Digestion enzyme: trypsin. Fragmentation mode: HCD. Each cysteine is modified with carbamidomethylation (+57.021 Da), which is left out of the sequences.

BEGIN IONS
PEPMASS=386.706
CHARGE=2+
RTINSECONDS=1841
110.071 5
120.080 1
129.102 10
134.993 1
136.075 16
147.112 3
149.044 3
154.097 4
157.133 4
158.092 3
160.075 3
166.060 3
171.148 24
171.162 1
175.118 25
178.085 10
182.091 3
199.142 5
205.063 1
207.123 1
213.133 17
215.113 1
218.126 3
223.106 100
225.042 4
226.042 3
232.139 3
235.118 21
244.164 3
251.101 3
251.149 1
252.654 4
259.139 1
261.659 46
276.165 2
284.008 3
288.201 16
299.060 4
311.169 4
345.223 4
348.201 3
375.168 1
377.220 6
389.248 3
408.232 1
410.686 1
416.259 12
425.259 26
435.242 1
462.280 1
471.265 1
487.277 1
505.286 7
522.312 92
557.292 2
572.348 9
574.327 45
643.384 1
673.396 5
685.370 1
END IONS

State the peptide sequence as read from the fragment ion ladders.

For the precursor at m/z 386.706 in charge state 2+, the neutral mass is 771.397 Da.

Take water plus a proton (19.018) as the start and read the y series from the C-terminus:
y1 175.118: +156.100 = R
y2 288.201: +113.083 = L/I
y3 425.259: +137.058 = H
y4 522.312: +97.053 = P
y5 685.370: +163.058 = Y
From the end of the y ladder to the whole peptide (MH+): 87.03 = S

So the match is SYPHLR, and its mass works out to 771.403 Da. The steps do not tell L from I, so the letters chosen there are not shown by the ladders.

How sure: firm, 98%
What each peak is: 110.071 [immonium H]; 136.075 [immonium Y]; 158.092 [y(1)-NH3]; 175.118 [y(1)]; 207.123 [internal-PH-CO]; 223.106 [a(2)]; 235.118 [internal-PH]; 251.101 [b(2)]; 251.149 [internal-HL]; 261.659 [y(4)++]; 288.201 [y(2)]; 348.201 [internal-PHL]; 408.232 [y(3)-NH3]; 425.259 [y(3)]; 505.286 [y(4)-NH3]; 522.312 [y(4)]; 685.370 [y(5)]